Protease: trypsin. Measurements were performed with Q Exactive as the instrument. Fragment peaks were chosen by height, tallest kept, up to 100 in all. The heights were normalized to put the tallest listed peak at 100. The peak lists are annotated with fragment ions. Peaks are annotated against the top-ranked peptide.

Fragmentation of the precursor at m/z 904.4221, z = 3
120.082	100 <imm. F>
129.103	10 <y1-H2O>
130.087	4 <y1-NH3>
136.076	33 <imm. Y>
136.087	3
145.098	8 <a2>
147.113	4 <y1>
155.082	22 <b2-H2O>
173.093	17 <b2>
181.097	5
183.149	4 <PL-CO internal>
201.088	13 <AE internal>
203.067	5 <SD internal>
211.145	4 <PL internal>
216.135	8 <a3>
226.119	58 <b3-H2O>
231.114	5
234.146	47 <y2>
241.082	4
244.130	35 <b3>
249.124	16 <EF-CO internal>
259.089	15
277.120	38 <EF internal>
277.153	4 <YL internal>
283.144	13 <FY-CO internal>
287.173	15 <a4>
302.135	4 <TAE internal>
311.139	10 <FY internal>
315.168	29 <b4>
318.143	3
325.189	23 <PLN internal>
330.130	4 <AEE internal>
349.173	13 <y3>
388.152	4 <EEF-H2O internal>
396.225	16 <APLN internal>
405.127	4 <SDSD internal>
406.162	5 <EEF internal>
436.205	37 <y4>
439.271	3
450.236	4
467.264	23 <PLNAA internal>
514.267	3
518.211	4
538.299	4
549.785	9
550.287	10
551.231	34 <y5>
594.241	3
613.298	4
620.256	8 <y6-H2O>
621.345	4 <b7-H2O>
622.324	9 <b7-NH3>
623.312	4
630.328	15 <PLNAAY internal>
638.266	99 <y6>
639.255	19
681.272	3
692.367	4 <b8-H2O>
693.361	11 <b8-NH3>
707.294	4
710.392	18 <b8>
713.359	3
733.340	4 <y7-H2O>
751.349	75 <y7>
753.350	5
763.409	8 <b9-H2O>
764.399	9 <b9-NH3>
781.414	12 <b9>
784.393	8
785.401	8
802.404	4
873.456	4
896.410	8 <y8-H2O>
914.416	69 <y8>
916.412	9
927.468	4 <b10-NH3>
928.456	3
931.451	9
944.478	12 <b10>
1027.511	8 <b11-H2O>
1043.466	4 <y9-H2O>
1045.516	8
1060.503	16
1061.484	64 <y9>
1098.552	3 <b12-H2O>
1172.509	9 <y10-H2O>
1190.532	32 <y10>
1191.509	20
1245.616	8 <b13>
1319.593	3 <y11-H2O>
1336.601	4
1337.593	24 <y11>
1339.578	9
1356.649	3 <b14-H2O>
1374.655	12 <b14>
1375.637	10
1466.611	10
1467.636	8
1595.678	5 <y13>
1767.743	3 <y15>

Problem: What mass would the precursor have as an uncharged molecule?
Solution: Neutral mass = 3 × (m/z − 1.00728) = 2710.244 Da.

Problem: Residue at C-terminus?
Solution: Lysine [K].

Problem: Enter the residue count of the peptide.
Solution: It has 25 residues.

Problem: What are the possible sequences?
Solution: {"ATAAPLNAAYTAEEFEFYLSDSDSK": "very high, 99%"}